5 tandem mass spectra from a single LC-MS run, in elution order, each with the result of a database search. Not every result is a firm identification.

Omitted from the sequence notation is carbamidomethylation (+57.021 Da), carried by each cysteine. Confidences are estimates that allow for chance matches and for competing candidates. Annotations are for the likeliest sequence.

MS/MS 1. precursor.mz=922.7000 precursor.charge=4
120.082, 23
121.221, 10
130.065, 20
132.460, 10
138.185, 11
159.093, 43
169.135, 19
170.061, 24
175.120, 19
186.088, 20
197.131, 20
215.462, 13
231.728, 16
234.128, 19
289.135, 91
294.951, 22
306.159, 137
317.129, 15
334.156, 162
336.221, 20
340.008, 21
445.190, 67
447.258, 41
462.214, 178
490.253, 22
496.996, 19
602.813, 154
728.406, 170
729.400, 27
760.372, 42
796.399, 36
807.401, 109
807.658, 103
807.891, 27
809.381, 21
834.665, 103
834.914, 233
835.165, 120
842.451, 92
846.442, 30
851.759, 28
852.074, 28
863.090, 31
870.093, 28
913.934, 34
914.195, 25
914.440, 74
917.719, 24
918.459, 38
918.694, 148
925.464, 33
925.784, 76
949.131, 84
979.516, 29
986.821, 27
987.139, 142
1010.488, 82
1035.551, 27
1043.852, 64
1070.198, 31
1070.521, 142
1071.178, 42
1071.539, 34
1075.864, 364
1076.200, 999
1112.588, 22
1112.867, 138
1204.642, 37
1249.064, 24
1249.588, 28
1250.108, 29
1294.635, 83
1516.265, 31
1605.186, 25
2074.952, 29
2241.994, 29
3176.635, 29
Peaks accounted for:
- y1 +R, 175.120
- y7, 728.406
- y8 +N, 842.451
- y9 +H, 979.516
- y9++, 490.253
- y12++ +PGA, 602.813
- y16++, 760.372
- y27++, 1294.635
- y30+++ +AAD, 949.131
- y31+++ +N, 987.139
- y33+++ +VA, 1043.852
- y34+++ +P, 1076.200
- y34++++, 807.401
- b2 +WF, 334.156
- b3 +Q, 462.214
- y26-H2O++, 1250.108
- b3-NH3, 445.190
- a2, 306.159
- internal PV-CO, 169.135
- internal AN, 186.088
- internal PV, 197.131
- immonium F, 120.082
- immonium W, 159.093
- y34++++ M+1, 807.658
Candidate sequences:
1. WFQPVANAADAEAVRGAQ[Deamidated]DVAGGSNPGAHNPSANLAR: 80%
2. something else: 20%
Measured neutral mass: 3686.771 Da

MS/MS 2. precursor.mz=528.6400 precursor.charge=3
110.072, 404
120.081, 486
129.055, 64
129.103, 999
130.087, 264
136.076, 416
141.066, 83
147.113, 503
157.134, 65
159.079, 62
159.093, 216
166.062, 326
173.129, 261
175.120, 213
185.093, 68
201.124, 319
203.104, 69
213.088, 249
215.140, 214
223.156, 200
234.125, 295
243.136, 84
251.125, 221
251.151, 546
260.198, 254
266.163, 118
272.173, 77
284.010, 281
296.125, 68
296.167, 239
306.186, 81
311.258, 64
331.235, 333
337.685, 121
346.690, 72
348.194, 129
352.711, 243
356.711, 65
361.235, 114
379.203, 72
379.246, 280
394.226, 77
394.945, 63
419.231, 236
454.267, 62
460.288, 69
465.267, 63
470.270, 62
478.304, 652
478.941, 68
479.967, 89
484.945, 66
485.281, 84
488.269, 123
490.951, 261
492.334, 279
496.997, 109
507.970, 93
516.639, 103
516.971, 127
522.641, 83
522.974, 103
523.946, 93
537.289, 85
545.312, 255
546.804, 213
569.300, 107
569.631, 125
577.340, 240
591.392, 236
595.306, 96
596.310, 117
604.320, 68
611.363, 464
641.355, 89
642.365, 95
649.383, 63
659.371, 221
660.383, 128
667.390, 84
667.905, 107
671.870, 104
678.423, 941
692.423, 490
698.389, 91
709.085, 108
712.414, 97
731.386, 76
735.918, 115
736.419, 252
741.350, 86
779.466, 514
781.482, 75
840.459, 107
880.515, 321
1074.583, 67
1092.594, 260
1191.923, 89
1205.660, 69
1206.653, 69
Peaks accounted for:
- y1 +K, 147.113
- y2 +L, 260.198
- y3 +A, 331.235
- y4 +F, 478.304
- y5 +I, 591.392
- y6 +S, 678.423
- y7 +T, 779.466
- y8 +T, 880.515
- y10 +PD, 1092.594
- y10++, 546.804
- y12++ +KL, 667.390
- y13++ +H, 735.918
- y13+++, 490.951
- b2 +IH, 251.151
- b3 +K, 379.246
- b4 +L, 492.334
- b6++ +PD, 352.711
- y1-H2O, 129.103
- y1-NH3, 130.087
- y10-H2O, 1074.583
- b3-H2O, 361.235
- b7-H2O++, 394.226
- b9-H2O++, 488.269
- a2, 223.156
- precursor-H2O+++, 522.641
- precursor-NH3+++, 522.974
- internal SI-CO, 173.129
- internal PD-CO, 185.093
- internal SI, 201.124
- internal TT, 203.104
- internal PD, 213.088
- internal HK, 266.163
- internal SIF, 348.194
- internal SIFA, 419.231
- internal KLPD, 454.267
- immonium H, 110.072
- immonium F, 120.081
Candidate sequences:
1. IHKLPDTTSIFALK: 90%
Modifications: none
Mass error: -6.4 ppm
Source protein: Cyclin-dependent kinase 16 (CDK16, Q00536)
Taxon: Homo sapiens
Measured neutral mass: 1582.898 Da

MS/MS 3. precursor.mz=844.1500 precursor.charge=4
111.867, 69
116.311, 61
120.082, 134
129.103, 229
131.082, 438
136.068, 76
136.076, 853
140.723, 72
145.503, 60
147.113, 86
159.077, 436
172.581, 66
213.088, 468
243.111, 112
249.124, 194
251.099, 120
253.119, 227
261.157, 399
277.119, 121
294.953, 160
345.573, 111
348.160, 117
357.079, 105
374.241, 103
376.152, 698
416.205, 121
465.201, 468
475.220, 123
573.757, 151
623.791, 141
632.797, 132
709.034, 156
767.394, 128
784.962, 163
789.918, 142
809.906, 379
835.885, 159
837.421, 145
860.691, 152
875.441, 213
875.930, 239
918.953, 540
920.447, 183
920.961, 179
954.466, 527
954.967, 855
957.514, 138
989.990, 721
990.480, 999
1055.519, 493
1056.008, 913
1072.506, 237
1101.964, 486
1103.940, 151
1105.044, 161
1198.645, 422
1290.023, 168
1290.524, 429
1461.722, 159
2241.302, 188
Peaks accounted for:
- y1 +K, 147.113
- y2 +N, 261.157
- y2++, 131.082
- y3 +I, 374.241
- y10, 1198.645
- y14++, 809.906
- y15++ +M, 875.441
- y16++ +S, 918.953
- y17++ +A, 954.466
- y18++ +A, 989.990
- y19++ +M, 1055.519
- y20++ +V, 1105.044
- b2 +SA, 159.077
- y1-H2O, 129.103
- b12-H2O++, 573.757
- b13-NH3++, 623.791
- immonium F, 120.082
- y17++ M+1, 954.967
Candidate sequences:
1. SASDSSGKQSTQVMAASMSAFDPLKNQDEINK picked at isotope +1: 70%
2. SASDSSGKQ[Deamidated]STQVMAASMSAFDPLKNQDEINK: 10%
3. SASDSSGKQSTQ[Deamidated]VMAASMSAFDPLKNQDEINK: 5%
Source protein: Protein TFG (TFG, Q92734)
Taxon: Homo sapiens
Measured neutral mass: 3372.571 Da (M+1 peak)

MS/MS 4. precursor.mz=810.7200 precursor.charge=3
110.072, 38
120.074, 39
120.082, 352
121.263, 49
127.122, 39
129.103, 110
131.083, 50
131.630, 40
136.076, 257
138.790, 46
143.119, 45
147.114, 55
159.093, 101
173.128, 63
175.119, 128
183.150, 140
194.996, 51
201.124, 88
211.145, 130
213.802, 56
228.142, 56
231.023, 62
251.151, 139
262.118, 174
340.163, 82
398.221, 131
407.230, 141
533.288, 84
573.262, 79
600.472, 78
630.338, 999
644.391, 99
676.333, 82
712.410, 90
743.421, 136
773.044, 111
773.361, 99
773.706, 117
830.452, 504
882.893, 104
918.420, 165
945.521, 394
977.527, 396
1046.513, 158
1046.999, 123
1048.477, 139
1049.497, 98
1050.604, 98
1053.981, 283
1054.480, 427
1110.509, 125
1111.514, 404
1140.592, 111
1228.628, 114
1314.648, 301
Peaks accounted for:
- y1 +R, 175.119
- y4 +NPF, 533.288
- y5 +P, 630.338
- y6 +L, 743.421
- y7 +S, 830.452
- y8 +F, 977.527
- y9 +Y, 1140.592
- y11 +SS, 1314.648
- b3 +NPQ, 340.163
- internal SL-CO, 173.128
- internal LP-CO, 183.150
- internal SL, 201.124
- internal LP, 211.145
- immonium F, 120.082
- immonium Y, 136.076
- immonium W, 159.093
Candidate sequences:
1. NPQGGSSSKSWSSYFSLPNPFR: 90%
Modifications: none
Mass error: -0.8 ppm
Source protein: Insulin receptor substrate 4 (IRS4, O14654)
Taxon: Homo sapiens
Measured neutral mass: 2429.138 Da

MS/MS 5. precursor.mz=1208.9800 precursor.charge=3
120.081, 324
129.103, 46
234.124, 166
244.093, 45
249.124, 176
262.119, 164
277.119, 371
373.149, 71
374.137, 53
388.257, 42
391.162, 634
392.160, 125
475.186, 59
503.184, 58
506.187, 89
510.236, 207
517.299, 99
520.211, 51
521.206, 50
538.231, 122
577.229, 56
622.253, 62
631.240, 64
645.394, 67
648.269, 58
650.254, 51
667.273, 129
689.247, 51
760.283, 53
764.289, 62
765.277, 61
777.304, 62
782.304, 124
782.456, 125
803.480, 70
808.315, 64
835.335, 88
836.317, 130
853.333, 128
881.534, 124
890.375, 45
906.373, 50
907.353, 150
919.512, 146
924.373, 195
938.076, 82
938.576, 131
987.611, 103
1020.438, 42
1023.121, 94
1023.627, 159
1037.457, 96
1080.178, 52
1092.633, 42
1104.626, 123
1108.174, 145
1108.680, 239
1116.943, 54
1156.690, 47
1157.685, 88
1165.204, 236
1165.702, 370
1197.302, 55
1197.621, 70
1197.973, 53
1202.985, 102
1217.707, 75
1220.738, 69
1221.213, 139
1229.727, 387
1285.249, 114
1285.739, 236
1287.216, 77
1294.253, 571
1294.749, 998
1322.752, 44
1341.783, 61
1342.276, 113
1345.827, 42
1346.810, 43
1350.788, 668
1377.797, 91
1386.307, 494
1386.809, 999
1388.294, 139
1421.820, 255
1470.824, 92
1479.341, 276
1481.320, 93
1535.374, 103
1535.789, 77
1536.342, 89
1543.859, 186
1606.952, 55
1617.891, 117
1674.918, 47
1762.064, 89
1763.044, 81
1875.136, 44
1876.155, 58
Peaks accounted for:
- y3 +LQK, 388.257
- y4 +E, 517.299
- y5 +K, 645.394
- y6 +H, 782.456
- y7 +H, 919.512
- y9 +GK, 1104.626
- y10 +L, 1217.707
- y11 +K, 1345.827
- y13++ +FL, 803.480
- y15 +GV, 1762.064
- y15++, 881.534
- y16 +I, 1875.136
- y16++, 938.076
- y17++ +V, 987.611
- y18++ +A, 1023.121
- y20++ +GL, 1108.174
- y21++ +N, 1165.204
- y22++ +E, 1229.727
- y23++ +E, 1294.253
- y24++ +L, 1350.788
- y25++ +A, 1386.307
- y26++ +A, 1421.820
- y27++ +D, 1479.341
- y28++ +E, 1543.859
- b2 +FE, 277.119
- b3 +N, 391.162
- b4 +F, 538.231
- b5 +E, 667.273
- b6 +D, 782.304
- b7 +A, 853.333
- b8 +A, 924.373
- b9 +L, 1037.457
- y1-H2O, 129.103
- y21-NH3++, 1156.690
- y22-NH3++, 1221.213
- y23-H2O++, 1285.249
- y23-NH3++, 1285.739
- y24-H2O++, 1341.783
- y24-NH3++, 1342.276
- y25-NH3++, 1377.797
- y27-NH3++, 1470.824
- b3-H2O, 373.149
- b3-NH3, 374.137
- b4-H2O, 520.211
- b4-NH3, 521.206
- b5-NH3, 650.254
- b6-H2O, 764.289
- b6-NH3, 765.277
- b7-H2O, 835.335
- b7-NH3, 836.317
- b8-H2O, 906.373
- b8-NH3, 907.353
- b9-NH3, 1020.438
- a2, 249.124
- a4, 510.236
- precursor-NH3+++, 1202.985
- internal NF-CO, 234.124
- internal EN, 244.093
- internal NF, 262.119
- internal NFED, 506.187
- immonium F, 120.081
- y16++ M+1, 938.576
- y18++ M+1, 1023.627
- y20++ M+1, 1108.680
- y21++ M+1, 1165.702
- y23++ M+1, 1294.749
- y25++ M+1, 1386.809
- y16 M+1, 1876.155
Candidate sequences:
1. FENFEDAALEENGLAVIGVFLKLGKHHKELQK picked at isotope +1: 90%
Modifications: none
Source protein: Carbonic anhydrase 5B, mitochondrial (CA5B, Q9Y2D0)
Taxon: Homo sapiens
Measured neutral mass: 3623.918 Da (M+1 peak)

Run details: The sample material stems from Homo sapiens. The digest was prepared with trypsin. Fragmentation was done with HCD.